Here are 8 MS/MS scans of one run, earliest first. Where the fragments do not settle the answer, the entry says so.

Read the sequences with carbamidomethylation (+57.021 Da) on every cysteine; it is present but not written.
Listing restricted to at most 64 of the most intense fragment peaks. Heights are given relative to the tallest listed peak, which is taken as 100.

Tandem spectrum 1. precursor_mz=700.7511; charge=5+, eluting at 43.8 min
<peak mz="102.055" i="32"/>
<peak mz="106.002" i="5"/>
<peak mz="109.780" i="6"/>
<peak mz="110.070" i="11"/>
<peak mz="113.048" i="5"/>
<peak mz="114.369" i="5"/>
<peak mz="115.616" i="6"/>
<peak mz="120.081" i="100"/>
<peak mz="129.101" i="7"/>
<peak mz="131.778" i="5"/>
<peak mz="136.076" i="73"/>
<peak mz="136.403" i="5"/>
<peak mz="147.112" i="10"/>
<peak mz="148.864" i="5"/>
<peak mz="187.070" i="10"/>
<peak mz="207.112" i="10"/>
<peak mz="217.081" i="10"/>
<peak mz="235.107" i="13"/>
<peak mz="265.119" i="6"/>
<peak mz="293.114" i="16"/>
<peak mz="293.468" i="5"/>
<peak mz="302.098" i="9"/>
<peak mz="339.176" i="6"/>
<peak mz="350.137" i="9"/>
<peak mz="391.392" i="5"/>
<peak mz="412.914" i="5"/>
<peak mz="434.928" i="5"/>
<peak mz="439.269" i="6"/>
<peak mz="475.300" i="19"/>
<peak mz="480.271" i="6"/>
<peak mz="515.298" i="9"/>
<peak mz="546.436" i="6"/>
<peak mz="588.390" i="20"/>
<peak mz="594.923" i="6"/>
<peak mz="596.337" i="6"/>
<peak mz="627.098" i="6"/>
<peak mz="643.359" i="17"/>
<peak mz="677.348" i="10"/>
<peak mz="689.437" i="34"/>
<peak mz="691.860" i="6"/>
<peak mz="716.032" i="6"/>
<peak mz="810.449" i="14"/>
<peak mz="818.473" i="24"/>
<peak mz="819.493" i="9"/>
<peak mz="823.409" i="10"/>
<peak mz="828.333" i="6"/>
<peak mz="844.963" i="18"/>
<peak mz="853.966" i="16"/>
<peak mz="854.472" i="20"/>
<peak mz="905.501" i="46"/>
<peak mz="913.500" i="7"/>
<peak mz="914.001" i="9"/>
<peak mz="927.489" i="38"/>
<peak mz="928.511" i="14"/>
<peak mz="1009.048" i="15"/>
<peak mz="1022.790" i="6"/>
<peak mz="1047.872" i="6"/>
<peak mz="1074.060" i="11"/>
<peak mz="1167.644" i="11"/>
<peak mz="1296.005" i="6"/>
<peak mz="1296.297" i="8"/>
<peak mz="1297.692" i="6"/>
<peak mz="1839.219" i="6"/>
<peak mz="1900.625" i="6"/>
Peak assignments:
- Imm-F, 120.081
- Imm-Y, 136.076
- y8, 905.501
- b16 2+, 927.489
- y6, 689.437
- Imm-E, 102.055
- y7, 818.473
- y5, 588.390
- b15 2+ 13C, 854.472
- y4, 475.300
- b15-H2O 2+, 844.963
- b6, 643.359
- b15 2+, 853.966
- internal YE, 293.114
- b14 2+, 810.449
- Imm-H, 110.070
- internal ES, 217.081
- y1, 147.112
- y14 2+, 823.409
- y12 2+, 677.348
- internal GED, 302.098
- b5, 515.298
- internal YEG, 350.137
- b18 3+, 716.032
- internal YE-CO, 265.119
Interpretation: RALSSQHQARIEIESFYEGEDFSETLTRAK selected as M+1
Chance of being right: 90%

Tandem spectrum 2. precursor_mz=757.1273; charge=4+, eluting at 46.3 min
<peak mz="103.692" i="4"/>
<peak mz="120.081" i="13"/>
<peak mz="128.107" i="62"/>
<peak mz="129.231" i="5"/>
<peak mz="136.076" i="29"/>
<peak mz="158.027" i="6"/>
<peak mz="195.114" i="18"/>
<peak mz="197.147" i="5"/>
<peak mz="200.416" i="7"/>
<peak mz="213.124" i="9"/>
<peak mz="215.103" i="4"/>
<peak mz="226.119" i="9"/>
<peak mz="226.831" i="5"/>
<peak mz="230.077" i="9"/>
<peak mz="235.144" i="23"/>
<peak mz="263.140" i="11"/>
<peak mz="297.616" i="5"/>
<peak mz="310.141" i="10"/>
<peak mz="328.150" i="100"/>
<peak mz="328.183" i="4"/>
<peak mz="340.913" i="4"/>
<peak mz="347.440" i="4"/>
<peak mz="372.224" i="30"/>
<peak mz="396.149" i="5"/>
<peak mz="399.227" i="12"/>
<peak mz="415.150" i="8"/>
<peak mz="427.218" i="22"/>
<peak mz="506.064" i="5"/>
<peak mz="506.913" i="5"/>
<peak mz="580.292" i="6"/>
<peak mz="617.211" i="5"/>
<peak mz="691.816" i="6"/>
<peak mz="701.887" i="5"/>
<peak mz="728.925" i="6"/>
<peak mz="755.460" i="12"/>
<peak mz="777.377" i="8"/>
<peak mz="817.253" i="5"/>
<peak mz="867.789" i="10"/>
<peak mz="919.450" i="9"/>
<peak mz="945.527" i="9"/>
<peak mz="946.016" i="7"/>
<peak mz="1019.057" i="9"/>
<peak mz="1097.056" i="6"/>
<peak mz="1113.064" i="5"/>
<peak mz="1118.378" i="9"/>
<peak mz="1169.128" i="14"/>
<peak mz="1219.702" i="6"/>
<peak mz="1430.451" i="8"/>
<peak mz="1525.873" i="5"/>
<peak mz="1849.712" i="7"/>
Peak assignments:
- b3, 328.150
- a1, 128.107
- y3, 372.224
- Imm-Y, 136.076
- internal VY-CO, 235.144
- b4, 427.218
- b2-H2O, 195.114
- Imm-F, 120.081
- internal VY, 263.140
- b3-H2O, 310.141
- internal ND, 230.077
- b2, 213.124
- internal PQ, 226.119
- internal DV, 215.103
Interpretation: [+42.0106]-LGDVYVNDAFGTAHRAHSSMVGVNLPQK
Chance of being right: 60%

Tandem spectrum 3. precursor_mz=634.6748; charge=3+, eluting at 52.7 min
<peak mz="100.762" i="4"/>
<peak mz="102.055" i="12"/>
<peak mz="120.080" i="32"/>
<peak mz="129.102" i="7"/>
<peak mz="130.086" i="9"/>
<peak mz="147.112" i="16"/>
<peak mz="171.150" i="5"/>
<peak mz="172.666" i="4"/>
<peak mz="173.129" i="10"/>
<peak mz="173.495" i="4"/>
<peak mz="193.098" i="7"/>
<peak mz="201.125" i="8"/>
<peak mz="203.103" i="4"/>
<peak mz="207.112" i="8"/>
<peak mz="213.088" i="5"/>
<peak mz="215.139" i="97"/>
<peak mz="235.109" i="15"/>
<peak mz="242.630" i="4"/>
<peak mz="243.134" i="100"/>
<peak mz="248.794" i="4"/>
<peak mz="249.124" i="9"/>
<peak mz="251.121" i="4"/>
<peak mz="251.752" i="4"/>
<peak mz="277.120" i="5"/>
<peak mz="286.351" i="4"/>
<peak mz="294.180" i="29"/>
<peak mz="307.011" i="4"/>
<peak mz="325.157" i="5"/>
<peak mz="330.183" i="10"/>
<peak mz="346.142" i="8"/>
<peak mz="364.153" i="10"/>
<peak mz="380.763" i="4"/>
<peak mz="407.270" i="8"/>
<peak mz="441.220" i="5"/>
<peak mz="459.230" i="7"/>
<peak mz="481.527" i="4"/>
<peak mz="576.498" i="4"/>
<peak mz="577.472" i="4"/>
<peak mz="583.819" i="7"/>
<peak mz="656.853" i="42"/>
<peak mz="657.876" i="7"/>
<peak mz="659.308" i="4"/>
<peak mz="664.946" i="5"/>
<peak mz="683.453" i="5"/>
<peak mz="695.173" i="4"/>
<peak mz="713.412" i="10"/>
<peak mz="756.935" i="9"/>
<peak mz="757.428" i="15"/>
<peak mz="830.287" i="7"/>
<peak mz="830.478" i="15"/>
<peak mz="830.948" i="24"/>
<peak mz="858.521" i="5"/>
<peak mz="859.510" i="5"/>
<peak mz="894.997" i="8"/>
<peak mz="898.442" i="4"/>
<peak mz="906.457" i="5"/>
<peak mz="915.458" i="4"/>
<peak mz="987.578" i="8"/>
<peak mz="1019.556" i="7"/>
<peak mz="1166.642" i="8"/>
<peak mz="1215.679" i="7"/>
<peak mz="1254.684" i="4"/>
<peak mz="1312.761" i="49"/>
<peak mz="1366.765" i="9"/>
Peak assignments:
- b2, 243.134
- a2, 215.139
- y11 2+, 656.853
- Imm-F, 120.080
- y2, 294.180
- y1, 147.112
- internal FS, 235.109
- Imm-E, 102.055
- internal SL-CO, 173.129
- y1-NH3, 130.086
- internal EF-CO, 249.124
- internal FS-CO, 207.112
- internal SL, 201.125
- y1-H2O, 129.102
- internal EF, 277.120
- internal PD, 213.088
Interpretation: IEFSLPDLEGRTHIFK
Chance of being right: 90%
Precursor error: -1.1 ppm

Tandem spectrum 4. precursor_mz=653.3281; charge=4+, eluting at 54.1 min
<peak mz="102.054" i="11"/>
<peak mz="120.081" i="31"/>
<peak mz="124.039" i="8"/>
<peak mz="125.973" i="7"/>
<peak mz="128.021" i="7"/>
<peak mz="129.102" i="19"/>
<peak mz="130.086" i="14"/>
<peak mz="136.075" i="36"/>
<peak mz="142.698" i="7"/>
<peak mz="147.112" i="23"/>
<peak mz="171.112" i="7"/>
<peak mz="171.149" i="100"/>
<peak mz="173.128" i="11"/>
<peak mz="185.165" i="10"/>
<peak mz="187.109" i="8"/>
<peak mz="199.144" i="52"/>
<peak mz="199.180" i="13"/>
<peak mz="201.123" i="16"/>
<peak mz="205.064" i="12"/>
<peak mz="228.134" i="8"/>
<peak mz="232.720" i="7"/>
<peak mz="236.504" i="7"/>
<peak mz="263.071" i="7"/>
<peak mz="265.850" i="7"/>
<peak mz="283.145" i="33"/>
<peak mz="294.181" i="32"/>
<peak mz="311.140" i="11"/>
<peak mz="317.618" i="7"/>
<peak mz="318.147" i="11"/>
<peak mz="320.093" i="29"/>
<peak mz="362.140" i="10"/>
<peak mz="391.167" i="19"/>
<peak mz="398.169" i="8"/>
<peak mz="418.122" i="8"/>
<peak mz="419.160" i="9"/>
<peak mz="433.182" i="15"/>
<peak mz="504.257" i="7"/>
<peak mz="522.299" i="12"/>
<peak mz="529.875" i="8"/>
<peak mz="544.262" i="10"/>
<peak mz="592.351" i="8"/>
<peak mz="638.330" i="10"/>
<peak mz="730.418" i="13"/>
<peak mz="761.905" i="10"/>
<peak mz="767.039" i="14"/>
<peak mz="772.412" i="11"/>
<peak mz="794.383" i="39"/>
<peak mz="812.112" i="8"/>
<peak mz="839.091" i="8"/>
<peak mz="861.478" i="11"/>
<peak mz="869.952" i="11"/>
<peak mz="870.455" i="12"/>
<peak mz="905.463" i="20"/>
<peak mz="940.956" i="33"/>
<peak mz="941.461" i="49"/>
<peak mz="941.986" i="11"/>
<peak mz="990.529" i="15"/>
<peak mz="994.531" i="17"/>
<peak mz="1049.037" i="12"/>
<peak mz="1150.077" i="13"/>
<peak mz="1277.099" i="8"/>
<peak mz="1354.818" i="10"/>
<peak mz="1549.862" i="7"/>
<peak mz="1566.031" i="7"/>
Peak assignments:
- a2, 171.149
- b2, 199.144
- b10-H2O, 941.461
- Imm-Y, 136.075
- y16 2+, 940.956
- y2, 294.181
- Imm-F, 120.081
- internal GM[+15.9949]D, 320.093
- y1, 147.112
- y1-H2O, 129.102
- y1-NH3, 130.086
- y20 3+, 767.039
- b21-H2O 2+, 1150.077
- internal GM[+15.9949], 205.064
- y4, 522.299
- Imm-E, 102.054
- internal IGM[+15.9949], 318.147
- internal M[+15.9949]DV, 362.140
- internal GM[+15.9949]DV, 419.160
- internal IG, 171.112
- internal M[+15.9949]D, 263.071
Interpretation: VVIGM[+15.9949]DVAASEFFRSGKYDLDFK
Chance of being right: 90%
Precursor error: -0.1 ppm

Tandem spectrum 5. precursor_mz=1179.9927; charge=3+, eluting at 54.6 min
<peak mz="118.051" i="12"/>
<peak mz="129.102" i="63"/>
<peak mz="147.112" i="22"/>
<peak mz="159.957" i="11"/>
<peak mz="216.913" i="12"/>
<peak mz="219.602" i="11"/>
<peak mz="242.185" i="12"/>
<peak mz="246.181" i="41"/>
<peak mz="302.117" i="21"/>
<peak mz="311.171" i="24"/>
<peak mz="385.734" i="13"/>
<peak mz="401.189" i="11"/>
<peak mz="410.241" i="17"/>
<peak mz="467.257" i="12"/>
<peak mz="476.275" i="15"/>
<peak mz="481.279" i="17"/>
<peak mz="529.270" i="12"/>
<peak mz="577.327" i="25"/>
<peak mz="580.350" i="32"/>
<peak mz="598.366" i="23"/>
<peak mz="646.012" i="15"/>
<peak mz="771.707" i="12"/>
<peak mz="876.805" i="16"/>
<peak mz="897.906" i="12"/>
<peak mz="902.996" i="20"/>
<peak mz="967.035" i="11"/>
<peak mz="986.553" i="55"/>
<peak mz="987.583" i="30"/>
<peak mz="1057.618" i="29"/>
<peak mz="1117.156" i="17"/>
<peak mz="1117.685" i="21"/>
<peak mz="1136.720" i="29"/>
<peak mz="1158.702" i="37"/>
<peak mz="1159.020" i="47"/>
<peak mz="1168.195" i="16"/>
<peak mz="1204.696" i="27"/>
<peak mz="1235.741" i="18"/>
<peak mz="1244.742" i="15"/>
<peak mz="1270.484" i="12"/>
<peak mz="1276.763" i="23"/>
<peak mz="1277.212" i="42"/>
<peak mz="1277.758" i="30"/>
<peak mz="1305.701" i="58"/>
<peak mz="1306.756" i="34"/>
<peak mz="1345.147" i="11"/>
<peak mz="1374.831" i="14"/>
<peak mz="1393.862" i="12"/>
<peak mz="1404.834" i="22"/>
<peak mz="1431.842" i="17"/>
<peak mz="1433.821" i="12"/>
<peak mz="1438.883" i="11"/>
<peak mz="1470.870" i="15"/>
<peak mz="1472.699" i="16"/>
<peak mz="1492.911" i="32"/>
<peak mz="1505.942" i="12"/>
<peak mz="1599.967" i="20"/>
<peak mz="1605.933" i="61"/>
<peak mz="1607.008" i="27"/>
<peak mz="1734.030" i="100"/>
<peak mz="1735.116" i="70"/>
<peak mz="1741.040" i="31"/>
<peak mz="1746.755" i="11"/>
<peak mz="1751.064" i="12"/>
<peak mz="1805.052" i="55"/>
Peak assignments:
- b18, 1734.030
- y1-H2O, 129.102
- b17, 1605.933
- y12, 1305.701
- y9, 986.553
- y2, 246.181
- b7-H2O, 580.350
- y5, 577.327
- internal PVN, 311.171
- b7, 598.366
- y1, 147.112
- internal PGM[+15.9949], 302.117
- y17 2+, 902.996
- b6-H2O, 481.279
- internal PVNV, 410.241
- b23 2+, 1117.156
- y4, 476.275
- internal PGM[+15.9949]V, 401.189
- y18 2+, 967.035
Interpretation: IGGIGTVPVGRVETGVLKPGM[+15.9949]VVTFAPVNVTTEVK
Chance of being right: 90%
Precursor error: -2.2 ppm

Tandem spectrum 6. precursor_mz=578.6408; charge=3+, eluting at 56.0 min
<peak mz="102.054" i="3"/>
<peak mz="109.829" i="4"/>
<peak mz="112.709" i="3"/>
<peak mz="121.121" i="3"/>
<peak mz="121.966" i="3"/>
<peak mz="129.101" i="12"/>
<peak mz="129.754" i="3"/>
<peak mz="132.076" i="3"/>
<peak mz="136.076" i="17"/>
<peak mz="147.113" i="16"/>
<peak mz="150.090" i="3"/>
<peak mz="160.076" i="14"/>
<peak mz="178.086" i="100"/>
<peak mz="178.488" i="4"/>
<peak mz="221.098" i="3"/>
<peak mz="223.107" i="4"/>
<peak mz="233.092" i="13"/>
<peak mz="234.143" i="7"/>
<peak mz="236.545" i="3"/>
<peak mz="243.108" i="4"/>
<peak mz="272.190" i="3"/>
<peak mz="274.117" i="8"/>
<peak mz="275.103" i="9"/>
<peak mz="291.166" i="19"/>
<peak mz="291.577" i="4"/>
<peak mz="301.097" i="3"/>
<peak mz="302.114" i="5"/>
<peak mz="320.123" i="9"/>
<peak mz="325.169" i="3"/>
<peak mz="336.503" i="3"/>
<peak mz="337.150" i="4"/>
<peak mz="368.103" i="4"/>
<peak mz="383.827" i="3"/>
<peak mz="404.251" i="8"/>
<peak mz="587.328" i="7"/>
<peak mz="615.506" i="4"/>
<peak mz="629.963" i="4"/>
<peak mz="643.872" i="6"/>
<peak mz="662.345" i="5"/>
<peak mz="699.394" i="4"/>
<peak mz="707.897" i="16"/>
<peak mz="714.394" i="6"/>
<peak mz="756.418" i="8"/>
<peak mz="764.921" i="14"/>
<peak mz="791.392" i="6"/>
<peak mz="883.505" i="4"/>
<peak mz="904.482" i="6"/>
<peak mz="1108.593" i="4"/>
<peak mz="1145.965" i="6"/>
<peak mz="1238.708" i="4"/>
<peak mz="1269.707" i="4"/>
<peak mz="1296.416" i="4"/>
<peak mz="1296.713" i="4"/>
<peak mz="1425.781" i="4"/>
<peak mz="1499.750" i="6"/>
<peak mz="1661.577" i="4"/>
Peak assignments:
- a1, 178.086
- y3, 291.166
- Imm-Y, 136.076
- y12 2+, 707.897
- y1, 147.113
- y13 2+, 764.921
- y1-H2O, 129.101
- b2, 320.123
- y4, 404.251
- y13-NH3 2+, 756.418
- y2, 234.143
- y10 2+, 587.328
- y11 2+, 643.872
- y7, 791.392
- y6, 662.345
- b2-H2O, 302.114
- y12-NH3 2+, 699.394
- y11-NH3, 1269.707
- internal NQ, 243.108
- Imm-E, 102.054
Interpretation: [+42.0106]-YNQLLRIEEELGSK
Chance of being right: 99%
Precursor error: +0.6 ppm

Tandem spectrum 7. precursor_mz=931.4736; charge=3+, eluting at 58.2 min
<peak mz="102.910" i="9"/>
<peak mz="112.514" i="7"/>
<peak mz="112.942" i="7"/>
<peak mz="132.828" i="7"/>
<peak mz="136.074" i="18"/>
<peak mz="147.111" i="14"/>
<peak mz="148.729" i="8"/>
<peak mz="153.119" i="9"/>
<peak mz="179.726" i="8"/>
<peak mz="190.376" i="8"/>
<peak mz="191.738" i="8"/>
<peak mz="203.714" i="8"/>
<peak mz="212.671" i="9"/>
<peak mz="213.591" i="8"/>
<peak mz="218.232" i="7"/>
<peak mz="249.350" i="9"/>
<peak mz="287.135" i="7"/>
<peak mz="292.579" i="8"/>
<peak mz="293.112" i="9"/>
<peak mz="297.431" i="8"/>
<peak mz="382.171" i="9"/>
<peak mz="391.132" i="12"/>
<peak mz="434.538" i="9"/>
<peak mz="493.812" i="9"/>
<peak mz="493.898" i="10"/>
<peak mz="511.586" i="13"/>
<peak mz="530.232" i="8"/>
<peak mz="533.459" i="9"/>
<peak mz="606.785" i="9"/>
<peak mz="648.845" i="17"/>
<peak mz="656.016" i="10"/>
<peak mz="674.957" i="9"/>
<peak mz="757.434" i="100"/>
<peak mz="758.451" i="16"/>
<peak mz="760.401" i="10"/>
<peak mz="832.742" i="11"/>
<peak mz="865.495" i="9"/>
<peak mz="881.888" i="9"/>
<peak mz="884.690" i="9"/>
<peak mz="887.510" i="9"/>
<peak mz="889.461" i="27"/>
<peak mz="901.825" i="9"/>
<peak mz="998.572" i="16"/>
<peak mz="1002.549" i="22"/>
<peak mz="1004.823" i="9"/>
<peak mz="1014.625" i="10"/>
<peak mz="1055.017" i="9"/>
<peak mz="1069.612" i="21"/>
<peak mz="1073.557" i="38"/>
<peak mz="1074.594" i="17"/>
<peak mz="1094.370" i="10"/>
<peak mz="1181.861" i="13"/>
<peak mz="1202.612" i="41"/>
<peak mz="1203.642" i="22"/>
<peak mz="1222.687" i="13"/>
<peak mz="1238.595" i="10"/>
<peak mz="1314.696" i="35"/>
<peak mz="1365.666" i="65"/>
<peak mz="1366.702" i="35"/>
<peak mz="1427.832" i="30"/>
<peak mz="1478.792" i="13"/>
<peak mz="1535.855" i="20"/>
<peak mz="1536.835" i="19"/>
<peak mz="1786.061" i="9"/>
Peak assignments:
- b7, 757.434
- y11, 1365.666
- y10, 1202.612
- y9, 1073.557
- b14, 1314.696
- Imm-Y, 136.074
- b14-H2O 2+, 648.845
- y1, 147.111
- y6, 760.401
Interpretation: [+42.0106]-GLFRAAVPSGASTGIYEALELRDNDK
Chance of being right: 90%
Precursor error: -5.4 ppm

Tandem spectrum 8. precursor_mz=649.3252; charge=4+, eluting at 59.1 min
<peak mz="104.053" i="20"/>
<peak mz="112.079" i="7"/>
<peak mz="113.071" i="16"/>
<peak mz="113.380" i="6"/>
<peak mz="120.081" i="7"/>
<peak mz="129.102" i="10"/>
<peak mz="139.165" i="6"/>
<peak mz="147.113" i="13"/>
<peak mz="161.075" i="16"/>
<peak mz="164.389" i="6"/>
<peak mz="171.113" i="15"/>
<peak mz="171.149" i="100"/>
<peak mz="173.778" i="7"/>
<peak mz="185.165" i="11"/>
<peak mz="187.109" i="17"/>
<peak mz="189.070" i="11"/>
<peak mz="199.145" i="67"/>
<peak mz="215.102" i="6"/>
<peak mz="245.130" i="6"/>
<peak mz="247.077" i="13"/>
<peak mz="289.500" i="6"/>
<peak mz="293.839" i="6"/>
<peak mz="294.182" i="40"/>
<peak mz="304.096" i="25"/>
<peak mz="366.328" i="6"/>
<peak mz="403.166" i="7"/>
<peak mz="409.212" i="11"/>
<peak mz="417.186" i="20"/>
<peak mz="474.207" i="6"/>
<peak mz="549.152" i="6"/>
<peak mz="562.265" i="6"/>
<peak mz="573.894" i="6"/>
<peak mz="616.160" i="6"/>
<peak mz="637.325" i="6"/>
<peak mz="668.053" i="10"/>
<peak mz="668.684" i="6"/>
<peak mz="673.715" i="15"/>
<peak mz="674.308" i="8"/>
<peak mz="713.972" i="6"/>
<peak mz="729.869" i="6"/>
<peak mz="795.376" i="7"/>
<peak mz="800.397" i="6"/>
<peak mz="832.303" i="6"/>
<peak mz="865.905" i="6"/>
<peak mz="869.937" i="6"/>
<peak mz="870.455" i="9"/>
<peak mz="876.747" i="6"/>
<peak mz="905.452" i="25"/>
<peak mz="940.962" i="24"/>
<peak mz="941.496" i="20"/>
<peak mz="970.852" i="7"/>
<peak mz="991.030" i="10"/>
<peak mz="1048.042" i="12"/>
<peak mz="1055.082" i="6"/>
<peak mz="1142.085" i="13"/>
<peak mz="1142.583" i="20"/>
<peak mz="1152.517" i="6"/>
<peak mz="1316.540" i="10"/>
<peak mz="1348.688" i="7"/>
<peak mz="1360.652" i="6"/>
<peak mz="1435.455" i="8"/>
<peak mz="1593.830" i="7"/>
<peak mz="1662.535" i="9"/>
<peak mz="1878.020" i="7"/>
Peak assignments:
- a2, 171.149
- b2, 199.145
- y2, 294.182
- y15 2+, 905.452
- y16 2+, 940.962
- Imm-M, 104.053
- b21-NH3 2+, 1142.583
- internal IGMD, 417.186
- internal GM-CO, 161.075
- internal IG, 171.113
- internal MD, 247.077
- y1, 147.113
- b21-H2O 2+, 1142.085
- internal GM, 189.070
- y3, 409.212
- y1-H2O, 129.102
- b13-H2O, 1348.688
- Imm-F, 120.081
- internal GMDV, 403.166
- y5, 637.325
- y14 2+, 869.937
- y6, 800.397
Interpretation: VVIGMDVAASEFFRSGKYDLDFK
Chance of being right: 90%
Precursor error: -6.5 ppm

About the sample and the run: The sample was sourced from Homo sapiens. For digestion, trypsin was used. For these spectra the fragmentation method was HCD.